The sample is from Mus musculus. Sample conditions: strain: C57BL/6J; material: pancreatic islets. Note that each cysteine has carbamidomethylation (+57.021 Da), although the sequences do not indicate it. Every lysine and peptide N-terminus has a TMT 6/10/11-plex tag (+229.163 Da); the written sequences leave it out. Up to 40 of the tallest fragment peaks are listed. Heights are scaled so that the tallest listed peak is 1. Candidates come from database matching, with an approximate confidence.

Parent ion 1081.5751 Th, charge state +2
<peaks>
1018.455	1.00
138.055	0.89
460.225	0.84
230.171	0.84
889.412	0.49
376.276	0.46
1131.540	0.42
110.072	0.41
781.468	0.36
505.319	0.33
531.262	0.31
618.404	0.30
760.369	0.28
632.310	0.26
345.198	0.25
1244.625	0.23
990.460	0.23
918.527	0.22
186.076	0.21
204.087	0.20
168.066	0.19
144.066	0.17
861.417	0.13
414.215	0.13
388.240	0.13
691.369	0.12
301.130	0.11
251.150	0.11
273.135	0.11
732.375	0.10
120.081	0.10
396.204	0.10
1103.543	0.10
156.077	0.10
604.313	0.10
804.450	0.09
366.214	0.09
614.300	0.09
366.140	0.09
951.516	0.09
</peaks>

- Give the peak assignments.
  376.28  y1 +K
505.32  y2 +E
618.40  y3 +L
781.47  y4 +Y
918.53  y5 +H
345.20  b1 +D
460.23  b2 +N[+0.9840]
531.26  b3 +A
632.31  b4 +T
760.37  b5 +Q
889.41  b6 +E
1018.46  b7 +E
1131.54  b8 +I
1244.63  b9 +L
614.30  b4-H2O
604.31  a4
732.38  a5
861.42  a6
990.46  a7
1103.54  a8
251.15  internal LH
273.14  internal HY-CO
301.13  internal HY
414.22  internal LHY
110.07  imm. H
230.17  intact tag

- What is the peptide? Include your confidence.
  DN[+0.9840]ATQEEILHYLEK, very high, 99%